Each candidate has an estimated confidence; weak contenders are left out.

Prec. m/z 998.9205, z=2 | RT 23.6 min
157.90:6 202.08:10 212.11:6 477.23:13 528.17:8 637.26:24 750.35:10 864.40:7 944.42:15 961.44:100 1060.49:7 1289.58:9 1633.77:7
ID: SNDNNYDNVPNIC[Carbamidomethyl]SNEK [0.99]
Modified residues: carbamidomethylation on C13; Molecular formula: C79H121N25O34S; Error: +1.8 ppm; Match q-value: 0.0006; Precursor neutral mass: 1995.826 Da; Stretches of unproven order: S1-N2, D3-Y6, D7-N8, S14-K17
Peaks accounted for:
* 961.44 = y_8
* 637.26 = y_5
* 944.42 = y_8-17
* 477.23 = y_4
* 750.35 = y_6
* 202.08 = b_2
* 1289.58 = y_11
* 528.17 = b_5-17
* 864.40 = y_7
* 1060.49 = y_9

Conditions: Sample details: organism: Plasmodium falciparum. Protein cleavage by trypsin. Fragmentation used: HCD.